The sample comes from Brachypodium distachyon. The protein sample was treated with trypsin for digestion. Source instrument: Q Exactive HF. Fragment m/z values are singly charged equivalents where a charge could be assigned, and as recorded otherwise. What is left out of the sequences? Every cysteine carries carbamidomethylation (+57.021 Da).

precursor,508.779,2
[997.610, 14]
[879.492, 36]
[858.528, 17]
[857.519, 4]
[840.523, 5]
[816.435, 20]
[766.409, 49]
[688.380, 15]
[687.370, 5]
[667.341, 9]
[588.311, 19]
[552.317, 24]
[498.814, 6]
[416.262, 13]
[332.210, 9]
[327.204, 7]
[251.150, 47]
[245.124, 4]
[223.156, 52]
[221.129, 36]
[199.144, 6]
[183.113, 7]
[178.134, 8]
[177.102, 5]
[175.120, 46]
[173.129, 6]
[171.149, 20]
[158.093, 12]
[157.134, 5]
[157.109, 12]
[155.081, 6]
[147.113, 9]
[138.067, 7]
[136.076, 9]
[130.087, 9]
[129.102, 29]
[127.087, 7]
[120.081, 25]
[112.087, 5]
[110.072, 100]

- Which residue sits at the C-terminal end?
  R = arginine.

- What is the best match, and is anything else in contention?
  * HLVDYTIR, probability 0.99

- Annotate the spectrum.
  imm. H at 110.072, imm. R-NH3 at 112.087, imm. Y at 136.076, y1-H2O at 157.109, y1-NH3 at 158.093, y1 at 175.120, a2 at 223.156, b2 at 251.150, b3-H2O at 332.210, y4 at 552.317, y5 at 667.341, y6 at 766.409, y7 at 879.492